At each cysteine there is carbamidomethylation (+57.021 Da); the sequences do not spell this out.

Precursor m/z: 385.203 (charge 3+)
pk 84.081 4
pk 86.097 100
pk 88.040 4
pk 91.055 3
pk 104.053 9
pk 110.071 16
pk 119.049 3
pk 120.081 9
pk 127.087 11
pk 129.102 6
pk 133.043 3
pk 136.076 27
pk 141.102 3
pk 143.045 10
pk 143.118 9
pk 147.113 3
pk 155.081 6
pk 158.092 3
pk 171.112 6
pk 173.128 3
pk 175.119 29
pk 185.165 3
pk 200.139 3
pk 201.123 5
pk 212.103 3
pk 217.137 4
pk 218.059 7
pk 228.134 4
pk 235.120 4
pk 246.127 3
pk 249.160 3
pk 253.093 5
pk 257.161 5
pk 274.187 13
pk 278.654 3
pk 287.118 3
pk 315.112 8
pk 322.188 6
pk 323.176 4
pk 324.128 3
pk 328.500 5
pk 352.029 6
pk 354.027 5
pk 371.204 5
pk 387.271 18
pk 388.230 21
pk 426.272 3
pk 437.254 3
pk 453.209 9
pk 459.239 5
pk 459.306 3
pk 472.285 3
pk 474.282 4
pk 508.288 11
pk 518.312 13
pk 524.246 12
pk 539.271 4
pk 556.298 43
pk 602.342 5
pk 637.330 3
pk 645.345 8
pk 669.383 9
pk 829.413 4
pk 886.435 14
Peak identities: 175.12 [y1], 322.19 [y2], 556.30 [y4], 278.65 [y4^2], 669.38 [y5], 829.41 [y6], 886.44 [y7], 328.50 [y8^3], 171.11 [b2], 158.09 [y1-17], 539.27 [y4-17], 143.12 [a2], 127.09 [int GP-28], 155.08 [int GP], 212.10 [int GPG], 218.06 [int GC], 235.12 [int PH], 315.11 [int PGC], 86.10 [immonium L/I], 110.07 [immonium H], 120.08 [immonium F], 133.04 [immonium C(cam)]
Peptide: IGPGCLPHFR (near certain)
Formula: C52H80N16O12S
Calculated mass: 1152.5862 Da
Intensity explained: 53%
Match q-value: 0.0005
Protein match: Acrosin (JEQ12_015287, A0A836D4Z8)
Protein positions: 149-158
Measured neutral mass: 1152.587 Da

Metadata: The sample was sourced from Ovis aries. Experimental condition: strain: hair sheep. The protease used was trypsin. Note that the instrument was Q Exactive Plus.